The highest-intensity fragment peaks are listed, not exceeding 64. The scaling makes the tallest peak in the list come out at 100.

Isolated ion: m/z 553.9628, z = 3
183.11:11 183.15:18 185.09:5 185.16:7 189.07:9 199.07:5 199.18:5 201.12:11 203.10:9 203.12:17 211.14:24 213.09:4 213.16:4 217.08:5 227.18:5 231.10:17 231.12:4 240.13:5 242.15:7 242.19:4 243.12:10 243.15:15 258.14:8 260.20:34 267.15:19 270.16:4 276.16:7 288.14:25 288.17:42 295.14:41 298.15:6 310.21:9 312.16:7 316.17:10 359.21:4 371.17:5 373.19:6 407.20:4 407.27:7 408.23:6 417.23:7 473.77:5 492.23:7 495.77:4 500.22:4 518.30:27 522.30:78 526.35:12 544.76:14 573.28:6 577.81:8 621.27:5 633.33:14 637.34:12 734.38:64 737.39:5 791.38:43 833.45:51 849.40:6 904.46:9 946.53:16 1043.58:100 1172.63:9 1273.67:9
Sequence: VGMVTEPLVTDSQKR [99%]
Mods: none | Theoretical neutral mass: 1658.8662 Da | Mass error: +0.2 ppm | From protein: ExbD/TolR family protein (CT0634, Q8KEQ2) | Observed mass: 1658.867 Da | Residues whose order the peaks leave open: V1-M3, S12-R15
Annotated peaks:
int VT-H2O 183.11
int PL-CO 183.15
int LV-CO 185.16
int GM 189.07
int TD-H2O 199.07
int VT 201.12
int TE-CO 203.10
int MV-CO 203.12
int PL 211.14
int TE-H2O 213.09
int LV 213.16
int TD 217.08
int TE 231.10
int MV 231.12
b3 288.14
int PLV 310.21
y7++ 417.23
y8++ 473.77
y4 518.30
y9++ 522.30
y10-H2O++ 577.81
y5 633.33
y11++ 637.34
y6 734.38
y7 833.45
y8 946.53
y9 1043.58
y10 1172.63
y11 1273.67

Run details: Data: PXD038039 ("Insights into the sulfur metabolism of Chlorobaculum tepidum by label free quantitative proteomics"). Origin (species): Chlorobaculum tepidum TLS. Enzymatic digestion was performed using trypsin. Fragmented by HCD.